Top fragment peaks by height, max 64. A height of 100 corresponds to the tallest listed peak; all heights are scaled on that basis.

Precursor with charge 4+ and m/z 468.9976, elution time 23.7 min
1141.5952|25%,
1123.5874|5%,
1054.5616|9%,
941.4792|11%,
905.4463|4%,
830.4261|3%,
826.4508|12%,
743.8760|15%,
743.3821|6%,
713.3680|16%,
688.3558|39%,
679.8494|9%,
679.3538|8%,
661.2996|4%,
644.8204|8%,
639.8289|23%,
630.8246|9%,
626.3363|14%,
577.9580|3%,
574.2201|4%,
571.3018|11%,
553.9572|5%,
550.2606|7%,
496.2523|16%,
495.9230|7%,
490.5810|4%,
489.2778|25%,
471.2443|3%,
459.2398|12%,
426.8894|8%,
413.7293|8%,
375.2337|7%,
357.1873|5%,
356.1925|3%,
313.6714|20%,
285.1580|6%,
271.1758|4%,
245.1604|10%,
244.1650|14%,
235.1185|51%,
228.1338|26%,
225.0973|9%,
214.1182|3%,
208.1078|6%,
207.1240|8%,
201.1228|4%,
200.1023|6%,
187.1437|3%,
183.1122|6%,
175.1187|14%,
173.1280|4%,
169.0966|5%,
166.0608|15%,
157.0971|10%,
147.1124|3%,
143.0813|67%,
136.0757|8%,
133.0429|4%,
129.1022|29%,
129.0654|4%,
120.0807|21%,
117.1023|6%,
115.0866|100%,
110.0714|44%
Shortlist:
- AAAGVQPHSLDLSHNSLR, confident
Calculated monoisotopic mass: 1871.9602 Da
Matched intensity: 82%
Protein match: Monocyte differentiation antigen CD14 (CD14, P08571)
Protein positions: 245-262
Observed mass: 1871.961 Da
Peaks accounted for: y1 +R 175.12, y3 +SL 375.23, y4 +N 489.28, y5 +H 626.34, y5^2+ 313.67, y6 +S 713.37, y6^2+ 357.19, y7 +L 826.45, y7^2+ 413.73, y8 +D 941.48, y8^2+ 471.24, y9 +L 1054.56, y10 +S 1141.60, y10^2+ 571.30, y11^2+ +H 639.83, y11^3+ 426.89, y12^2+ +P 688.36, y12^3+ 459.24, y15^2+ +GVQ 830.43, y15^3+ 553.96, b2 +AA 143.08, b3 +A 214.12, y2-NH3 271.18, y10-H2O 1123.59, y11-H2O^2+ 630.82, y12-H2O^2+ 679.35, y12-NH3^2+ 679.85, y13-H2O^2+ 743.38, y13-NH3^2+ 743.88, a2 115.09, internal AG 129.07, internal GV-CO 129.10, internal GV 157.10, internal SL-CO 173.13, internal SL-H2O 183.11, internal AAG 200.10, internal SL 201.12, internal PH-CO 207.12, internal HS 225.10, internal VQ 228.13, internal PH 235.12, internal AGVQ 356.19, internal PHSLD 550.26, Imm-H 110.07

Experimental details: Sample organism: Homo sapiens. Peptides were fragmented with HCD.